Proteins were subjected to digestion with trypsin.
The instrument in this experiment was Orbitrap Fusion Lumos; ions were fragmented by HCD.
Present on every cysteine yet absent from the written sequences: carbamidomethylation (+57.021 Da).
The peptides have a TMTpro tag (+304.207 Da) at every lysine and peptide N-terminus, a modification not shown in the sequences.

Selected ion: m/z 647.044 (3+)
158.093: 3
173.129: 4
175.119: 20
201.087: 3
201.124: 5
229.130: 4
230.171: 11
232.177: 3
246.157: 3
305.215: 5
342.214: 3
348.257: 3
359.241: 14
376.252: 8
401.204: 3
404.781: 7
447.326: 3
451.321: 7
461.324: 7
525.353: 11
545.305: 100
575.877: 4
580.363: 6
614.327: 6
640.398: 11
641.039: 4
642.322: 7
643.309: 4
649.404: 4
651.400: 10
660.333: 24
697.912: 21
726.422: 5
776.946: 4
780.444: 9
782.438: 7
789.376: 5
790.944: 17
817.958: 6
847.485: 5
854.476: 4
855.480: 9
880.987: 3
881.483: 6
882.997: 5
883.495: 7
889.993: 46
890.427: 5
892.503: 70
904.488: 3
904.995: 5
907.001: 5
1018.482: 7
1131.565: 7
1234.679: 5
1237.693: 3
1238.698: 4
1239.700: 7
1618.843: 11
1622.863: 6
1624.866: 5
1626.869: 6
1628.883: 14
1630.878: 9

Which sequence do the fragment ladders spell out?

Since the precursor at m/z 647.044 has charge 3+, its neutral mass is 1938.110 Da.

The y series is read from the C-terminus and starts from water plus a proton (19.018):
y1 175.119: +156.101 = R
y2 246.157: +71.038 = A
y3 359.241: +113.084 = L/I
y ion 545.305: +186.064 = a gap consistent with W, or A + D, or E + G
y ion 660.333: +115.028 = possibly D
y ion 789.376: +129.043 = E
y ion 890.427: +101.051 = T
y ion 1018.482: +128.055 = Q
y ion 1131.565: +113.083 = L/I
Last y -> MH+ (whole peptide): 807.55 = a gap consistent with A + K(+304.21), after taking off the terminal +304.21

That gives [807.55]LQTE[115.028][186.064]LAR; these steps do not settle the rest. I and L are not distinguished.

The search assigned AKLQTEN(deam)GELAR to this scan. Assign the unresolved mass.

(tmtpro)-AK(tmtpro) weighs 807.546, for the gap of 807.55.
N(deam) weighs 115.027, for the gap of 115.028.
GE weighs 186.064, for the gap of 186.064.
Whole peptide: calculated 1938.103 Da, measured 1938.110.

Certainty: 0.99
Ion assignments: {"175.12": "y1", "246.16": "y2", "359.24": "y3", "545.31": "y5", "660.33": "y6", "789.38": "y7", "890.43": "y8", "1018.48": "y9", "1131.57": "y10", "782.44": "y11^2", "376.25": "b1", "404.78": "b2^2", "461.32": "b3^2", "525.35": "b4^2", "575.88": "b5^2", "640.40": "b6^2", "697.91": "b7^2", "726.42": "b8^2", "790.94": "b9^2", "847.49": "b10^2", "883.00": "b11^2", "158.09": "y1-17", "229.13": "y2-17", "342.21": "y3-17", "642.32": "y6-18", "643.31": "y6-17", "348.26": "a1", "641.04": "parent-18^3", "305.22": "tag ion", "883.50": "b11^2 13C"}